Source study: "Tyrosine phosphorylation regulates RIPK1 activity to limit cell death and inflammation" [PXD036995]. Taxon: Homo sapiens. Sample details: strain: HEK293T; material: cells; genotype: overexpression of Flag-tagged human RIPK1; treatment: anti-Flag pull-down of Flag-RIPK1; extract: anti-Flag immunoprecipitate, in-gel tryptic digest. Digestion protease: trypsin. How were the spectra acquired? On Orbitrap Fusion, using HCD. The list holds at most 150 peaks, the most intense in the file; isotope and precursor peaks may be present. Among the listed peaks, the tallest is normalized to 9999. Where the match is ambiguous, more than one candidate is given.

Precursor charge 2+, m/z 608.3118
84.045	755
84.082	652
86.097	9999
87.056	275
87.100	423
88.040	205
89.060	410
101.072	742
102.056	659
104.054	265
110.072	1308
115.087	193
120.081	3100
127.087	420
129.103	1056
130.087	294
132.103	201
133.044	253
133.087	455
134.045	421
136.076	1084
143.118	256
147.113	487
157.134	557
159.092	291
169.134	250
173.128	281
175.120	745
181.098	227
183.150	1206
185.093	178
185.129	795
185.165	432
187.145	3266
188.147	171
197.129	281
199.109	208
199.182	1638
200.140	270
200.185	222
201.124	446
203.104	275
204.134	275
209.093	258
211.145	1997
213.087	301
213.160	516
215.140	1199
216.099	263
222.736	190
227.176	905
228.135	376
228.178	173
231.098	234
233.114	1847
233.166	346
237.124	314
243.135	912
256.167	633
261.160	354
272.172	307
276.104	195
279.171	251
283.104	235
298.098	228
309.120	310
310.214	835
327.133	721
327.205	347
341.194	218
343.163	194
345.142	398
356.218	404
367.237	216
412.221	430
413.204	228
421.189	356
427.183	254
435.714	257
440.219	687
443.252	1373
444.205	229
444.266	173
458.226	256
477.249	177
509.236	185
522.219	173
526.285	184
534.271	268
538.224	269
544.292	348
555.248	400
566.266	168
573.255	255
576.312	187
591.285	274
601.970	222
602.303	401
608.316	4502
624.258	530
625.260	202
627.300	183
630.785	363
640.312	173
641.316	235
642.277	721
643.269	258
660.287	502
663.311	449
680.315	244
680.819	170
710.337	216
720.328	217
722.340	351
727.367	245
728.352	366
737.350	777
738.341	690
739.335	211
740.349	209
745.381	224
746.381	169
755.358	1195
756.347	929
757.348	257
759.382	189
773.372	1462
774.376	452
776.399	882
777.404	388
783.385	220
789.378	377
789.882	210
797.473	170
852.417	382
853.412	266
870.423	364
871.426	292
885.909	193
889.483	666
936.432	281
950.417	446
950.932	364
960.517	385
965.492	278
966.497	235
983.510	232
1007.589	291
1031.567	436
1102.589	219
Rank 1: ETNLDSLPLVD (very strong, 99%)
Modified residues: none
Formula: C52H86N12O21
Error: +4.9 ppm
Intensity explained: 34%
Cleavages seen: 9 of 10
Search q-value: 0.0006
Protein: Vimentin (VIM, P08670)
Protein positions: 425-435
Taxon: Homo sapiens
Order not fixed by the main ion series: E1-T2
Identified fragments: 84.045 (Imm-E-H2O), 86.097 (Imm-L/I), 87.056 (Imm-N), 87.100 (Imm-L/I iso1), 88.040 (Imm-D), 102.056 (a1), 134.045 (y1), 203.104 (a2), 213.087 (b2-H2O), 231.098 (b2), 233.114 (y2), 310.214 (PLV internal), 327.133 (b3-H2O), 343.163 (NLD internal), 345.142 (b3), 413.204 (DSLP internal), 440.219 (b4-H2O), 443.252 (y4), 458.226 (b4), 555.248 (b5-H2O), 573.255 (b5), 642.277 (b6-H2O), 660.287 (b6), 745.381 (a7), 746.381 (a7 iso1), 755.358 (b7-H2O), 756.347 (b7-NH3), 757.348 (b7-NH3 iso1), 773.372 (b7), 774.376 (b7 iso1), 852.417 (b8-H2O), 870.423 (b8), 871.426 (b8 iso1), 965.492 (b9-H2O), 966.497 (b9-H2O iso1), 983.510 (b9)